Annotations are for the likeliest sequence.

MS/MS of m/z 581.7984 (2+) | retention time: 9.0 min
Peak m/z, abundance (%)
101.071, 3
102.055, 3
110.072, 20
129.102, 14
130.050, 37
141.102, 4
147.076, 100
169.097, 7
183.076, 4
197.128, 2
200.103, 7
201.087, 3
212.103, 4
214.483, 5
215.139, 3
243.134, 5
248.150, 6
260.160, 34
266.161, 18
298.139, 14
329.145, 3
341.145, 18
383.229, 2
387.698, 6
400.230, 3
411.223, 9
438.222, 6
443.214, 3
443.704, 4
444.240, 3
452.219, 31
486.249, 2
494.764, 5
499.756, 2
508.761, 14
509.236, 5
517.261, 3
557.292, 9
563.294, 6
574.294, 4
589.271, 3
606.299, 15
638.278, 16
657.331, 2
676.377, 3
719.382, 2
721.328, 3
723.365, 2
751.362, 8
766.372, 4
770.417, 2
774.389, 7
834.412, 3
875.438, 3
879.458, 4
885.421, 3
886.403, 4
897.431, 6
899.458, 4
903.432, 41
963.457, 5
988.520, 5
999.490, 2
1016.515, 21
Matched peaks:
147.076  y1 +Q
260.160  y2 +I
557.292  y5 +PAE
897.431  y8 +PNE
266.161  b2 +HK
606.299  b5 +PNE
774.389  b7 +PA
387.698  b7 2+
903.432  b8 +E
452.219  b8 2+
1016.515  b9 +I
508.761  b9 2+
130.050  y1-NH3
243.134  y2-NH3
443.214  y4-NH3
248.150  b2-H2O
589.271  b5-NH3
885.421  b8-H2O
886.403  b8-NH3
443.704  b8-NH3 2+
999.490  b9-NH3
499.756  b9-H2O 2+
875.438  a8
988.520  a9
141.102  internal-PA-CO
169.097  internal-PA
183.076  internal-AE-H2O
201.087  internal-AE
212.103  internal-PN
298.139  internal-EPA
341.145  internal-PNE
411.223  internal-PAEI
509.236  internal-PNEPA
638.278  internal-PNEPAE
101.071  imm Q
102.055  imm E
110.072  imm H
Likeliest peptide: HKPNEPAEIQ - 0.98
Modified residues: none | Precursor error: +3.8 ppm | Intensity explained: 81% | Bonds covered: 5 of 9 | Measured neutral mass: 1161.582 Da | Order not shown by the fragments: H1-K2, P3-E5, P6-A7

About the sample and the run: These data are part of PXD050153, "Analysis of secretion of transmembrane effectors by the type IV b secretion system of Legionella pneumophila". Source organism: Legionella pneumophila. Enzymatic digestion was performed using trypsin. Fragment spectra were generated by HCD and measured on Q Exactive.